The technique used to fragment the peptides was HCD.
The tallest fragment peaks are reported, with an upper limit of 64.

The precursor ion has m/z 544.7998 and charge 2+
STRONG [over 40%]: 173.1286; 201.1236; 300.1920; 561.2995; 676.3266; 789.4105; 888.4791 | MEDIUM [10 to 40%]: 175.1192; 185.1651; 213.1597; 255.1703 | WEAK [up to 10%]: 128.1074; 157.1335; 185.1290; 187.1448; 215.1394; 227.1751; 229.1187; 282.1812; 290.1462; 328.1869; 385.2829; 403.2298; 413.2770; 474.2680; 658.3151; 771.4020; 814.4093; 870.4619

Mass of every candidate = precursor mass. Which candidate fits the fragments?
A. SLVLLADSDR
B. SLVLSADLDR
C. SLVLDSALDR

C

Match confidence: very strong, 99%
Peak identities: [(173.13, "a2+"), (201.12, "b2+"), (789.41, "y7+"), (676.33, "y6+"), (300.19, "b3+"), (888.48, "y8+"), (561.30, "y5+"), (185.17, "int(LV-CO)"), (175.12, "y1+"), (213.16, "int(LV)"), (474.27, "y4+"), (403.23, "y3+"), (328.19, "int(VLD)"), (290.15, "y2+"), (413.28, "b4+"), (157.13, "int(AL-CO)"), (658.32, "y6-H2O+"), (282.18, "b3-H2O+"), (229.12, "int(LD)"), (385.28, "a4+"), (771.40, "y7-H2O+"), (185.13, "int(AL)"), (870.46, "y8-H2O+")]